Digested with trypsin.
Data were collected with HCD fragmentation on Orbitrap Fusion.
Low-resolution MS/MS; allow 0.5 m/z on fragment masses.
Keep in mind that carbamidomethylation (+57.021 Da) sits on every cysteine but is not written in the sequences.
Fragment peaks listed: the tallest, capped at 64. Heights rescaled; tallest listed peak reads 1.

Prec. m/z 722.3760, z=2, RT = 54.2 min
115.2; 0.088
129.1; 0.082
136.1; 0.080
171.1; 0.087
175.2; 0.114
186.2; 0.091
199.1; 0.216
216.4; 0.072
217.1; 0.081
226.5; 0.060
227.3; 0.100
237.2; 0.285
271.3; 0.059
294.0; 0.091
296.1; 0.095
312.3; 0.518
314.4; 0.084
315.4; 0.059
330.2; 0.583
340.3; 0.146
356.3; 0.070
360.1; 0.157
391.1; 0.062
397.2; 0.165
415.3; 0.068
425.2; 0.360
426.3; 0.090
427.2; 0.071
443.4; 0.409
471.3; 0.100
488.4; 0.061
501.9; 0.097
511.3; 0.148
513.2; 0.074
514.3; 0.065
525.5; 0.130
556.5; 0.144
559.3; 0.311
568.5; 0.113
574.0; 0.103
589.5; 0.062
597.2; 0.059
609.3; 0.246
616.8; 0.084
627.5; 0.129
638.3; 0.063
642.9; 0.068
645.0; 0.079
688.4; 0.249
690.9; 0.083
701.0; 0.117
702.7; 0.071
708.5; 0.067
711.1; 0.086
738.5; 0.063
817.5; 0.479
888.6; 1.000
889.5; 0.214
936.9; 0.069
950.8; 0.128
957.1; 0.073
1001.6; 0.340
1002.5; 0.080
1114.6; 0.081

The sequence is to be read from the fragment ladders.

The uncharged mass of the precursor at m/z 722.3760 (2+) is 1442.737 Da.

Start at 19.018 (water plus a proton) and follow the y series from the C-terminus:
y1 175.2: +156.2 = R
y3 360.1: +184.9 = possibly A + N, or G + K/Q (order not shown)
y4 488.4: +128.3 = K/Q
y5 559.3: +70.9 = A
y6 688.4: +129.1 = E
y7 817.5: +129.1 = E
y8 888.6: +71.1 = A
y9 1001.6: +113.0 = L/I
y10 1114.6: +113.0 = L/I
Whole peptide (MH+) minus the last y ion: 329.1 = a stretch of undetermined residues

b ladder, starting at 1.007 for a proton, read from the N-terminus:
b2 217.1: +216.1 = possibly D + T, or E + S (order not shown)
b3 330.2: +113.1 = L/I
b4 443.4: +113.2 = L/I
b5 556.5: +113.1 = L/I
b6 627.5: +71.0 = A

Reading, N- to C-terminus: [216.1]LLLAEEA(K/Q)[184.9]R (unresolved stretches are given as masses). Mass does not tell L from I, so L stands for either.

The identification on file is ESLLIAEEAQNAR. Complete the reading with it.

216.1 = ES (calculated 216.075)
184.9 = NA (calculated 185.080)
Its calculated mass is 1442.737 Da, and the precursor gives 1442.737.

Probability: 0.99
Fragment ions: 175.2 = y(1), 360.1 = y(3), 488.4 = y(4), 559.3 = y(5), 688.4 = y(6), 817.5 = y(7), 888.6 = y(8), 1001.6 = y(9), 1114.6 = y(10), 217.1 = b(2), 330.2 = b(3), 443.4 = b(4), 556.5 = b(5), 627.5 = b(6), 471.3 = y(4)-NH3, 199.1 = b(2)-H2O, 312.3 = b(3)-H2O, 425.2 = b(4)-H2O, 738.5 = b(7)-H2O, 415.3 = a(4), 426.3 = b(4)-H2O 13C, 889.5 = y(8) 13C, 1002.5 = y(9) 13C